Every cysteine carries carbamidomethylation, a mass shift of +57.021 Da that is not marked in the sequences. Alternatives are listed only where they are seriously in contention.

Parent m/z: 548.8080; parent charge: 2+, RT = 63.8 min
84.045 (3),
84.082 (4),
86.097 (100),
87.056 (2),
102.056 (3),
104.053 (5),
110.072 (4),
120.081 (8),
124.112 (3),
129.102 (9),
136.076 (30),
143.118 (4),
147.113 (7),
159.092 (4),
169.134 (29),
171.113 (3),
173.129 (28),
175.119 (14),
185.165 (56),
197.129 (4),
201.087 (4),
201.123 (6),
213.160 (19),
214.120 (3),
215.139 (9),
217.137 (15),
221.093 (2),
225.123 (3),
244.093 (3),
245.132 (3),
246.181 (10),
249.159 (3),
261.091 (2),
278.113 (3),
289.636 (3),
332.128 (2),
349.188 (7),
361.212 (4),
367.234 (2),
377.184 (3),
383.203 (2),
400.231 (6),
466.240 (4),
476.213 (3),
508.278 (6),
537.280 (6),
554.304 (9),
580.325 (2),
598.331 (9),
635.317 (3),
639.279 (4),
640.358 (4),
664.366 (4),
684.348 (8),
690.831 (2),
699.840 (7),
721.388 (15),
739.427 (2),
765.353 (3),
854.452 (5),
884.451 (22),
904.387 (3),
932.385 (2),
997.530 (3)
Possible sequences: {"VLYGGVFDVK": "near certain"}
PTMs: none; Molecular formula: C53H81N11O14; Mass error: +4.6 ppm; Intensity explained: 55%; Bonds covered: 8 of 9; Protein: Long-chain-fatty-acid CoA ligase (MXAN_1528, Q1DC43); Position in protein: 1243-1252; Stretches of unproven order: G5-V6
Ion assignments:
84.045 (3) "?",
84.082 (4) "Imm-K-NH3",
86.097 (100) "Imm-L/I",
87.056 (2) "?",
102.056 (3) "?",
104.053 (5) "?",
110.072 (4) "?",
120.081 (8) "Imm-F",
124.112 (3) "?",
129.102 (9) "y1-H2O+",
136.076 (30) "Imm-Y",
143.118 (4) "?",
147.113 (7) "y1+",
159.092 (4) "?",
169.134 (29) "?",
171.113 (3) "?",
173.129 (28) "?",
175.119 (14) "?",
185.165 (56) "a2+",
197.129 (4) "?",
201.087 (4) "?",
201.123 (6) "?",
213.160 (19) "b2+",
214.120 (3) "GGV internal",
215.139 (9) "?",
217.137 (15) "?",
221.093 (2) "YG internal",
225.123 (3) "?",
244.093 (3) "?",
245.132 (3) "?",
246.181 (10) "y2+",
249.159 (3) "?",
261.091 (2) "?",
278.113 (3) "YGG internal",
289.636 (3) "?",
332.128 (2) "?",
349.188 (7) "?",
361.212 (4) "y3+",
367.234 (2) "?",
377.184 (3) "YGGV internal",
383.203 (2) "?",
400.231 (6) "?",
466.240 (4) "?",
476.213 (3) "?",
508.278 (6) "y4+",
537.280 (6) "?",
554.304 (9) "?",
580.325 (2) "?",
598.331 (9) "?",
635.317 (3) "?",
639.279 (4) "?",
640.358 (4) "?",
664.366 (4) "y6+",
684.348 (8) "?",
690.831 (2) "?",
699.840 (7) "?",
721.388 (15) "y7+",
739.427 (2) "?",
765.353 (3) "?",
854.452 (5) "?",
884.451 (22) "y8+",
904.387 (3) "?",
932.385 (2) "?",
997.530 (3) "y9+"

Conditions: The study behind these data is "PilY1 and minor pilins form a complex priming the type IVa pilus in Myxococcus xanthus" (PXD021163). Derived from Myxococcus xanthus DK 1622. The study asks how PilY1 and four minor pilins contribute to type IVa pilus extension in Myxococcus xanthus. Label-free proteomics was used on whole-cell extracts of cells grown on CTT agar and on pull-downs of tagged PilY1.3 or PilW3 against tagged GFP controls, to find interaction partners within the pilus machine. The digestion used trypsin. What were the spectra measured on? Q Exactive.